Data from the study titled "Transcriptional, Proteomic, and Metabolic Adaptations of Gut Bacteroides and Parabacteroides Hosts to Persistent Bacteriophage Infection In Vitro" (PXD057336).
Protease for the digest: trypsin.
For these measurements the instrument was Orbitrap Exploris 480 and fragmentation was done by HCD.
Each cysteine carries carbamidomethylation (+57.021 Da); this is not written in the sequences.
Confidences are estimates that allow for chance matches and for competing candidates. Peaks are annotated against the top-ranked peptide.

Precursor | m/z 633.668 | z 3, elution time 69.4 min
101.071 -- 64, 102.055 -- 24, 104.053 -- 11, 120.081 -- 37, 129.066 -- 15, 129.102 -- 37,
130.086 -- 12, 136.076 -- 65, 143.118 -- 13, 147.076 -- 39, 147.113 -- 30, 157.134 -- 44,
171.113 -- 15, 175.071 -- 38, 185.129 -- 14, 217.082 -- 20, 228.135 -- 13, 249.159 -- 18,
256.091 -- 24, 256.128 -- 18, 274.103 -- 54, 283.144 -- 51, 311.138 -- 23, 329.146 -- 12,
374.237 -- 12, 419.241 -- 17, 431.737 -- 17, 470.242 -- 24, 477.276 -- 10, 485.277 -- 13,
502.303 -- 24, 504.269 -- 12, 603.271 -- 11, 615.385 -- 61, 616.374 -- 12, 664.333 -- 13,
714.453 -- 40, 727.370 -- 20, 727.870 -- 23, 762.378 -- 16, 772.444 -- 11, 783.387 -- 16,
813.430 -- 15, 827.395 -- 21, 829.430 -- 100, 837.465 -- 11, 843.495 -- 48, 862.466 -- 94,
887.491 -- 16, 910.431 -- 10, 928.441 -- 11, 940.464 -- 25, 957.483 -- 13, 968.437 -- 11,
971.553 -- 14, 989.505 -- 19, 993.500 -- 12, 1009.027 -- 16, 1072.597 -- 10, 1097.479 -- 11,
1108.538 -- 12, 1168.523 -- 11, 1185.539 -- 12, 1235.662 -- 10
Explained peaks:
147.113  y1 +K
374.237  y3 +QV
502.303  y4 +Q
615.385  y5 +L
714.453  y6 +V
843.495  y7 +E
971.553  y8 +Q
1072.597  y9 +T
1235.662  y10 +Y
813.430  y13^2 +DKF
175.071  b2 +SS
664.333  b6
827.395  b7 +Y
928.441  b8 +T
1185.539  b10 +QE
129.102  y1-H2O
130.086  y1-NH3
485.277  y4-NH3
477.276  y8-H2O^2
256.128  b3-H2O
910.431  b8-H2O
1168.523  b10-NH3
147.076  a2
101.071  imm Q
102.055  imm E
120.081  imm F
136.076  imm Y
Best hit: SSVDKFYTQEVLQQVK
Probability correct: 0.99
PTMs: none; Formula: C85H135N21O28; Calculated monoisotopic mass: 1897.9785 Da; Matched intensity: 45%; Protein: Aspartate--tRNA ligase (aspS, A0A6N2XLR9); Precursor neutral mass: 1897.982 Da; Residues the ladder does not order: D4-F6, Q14-V15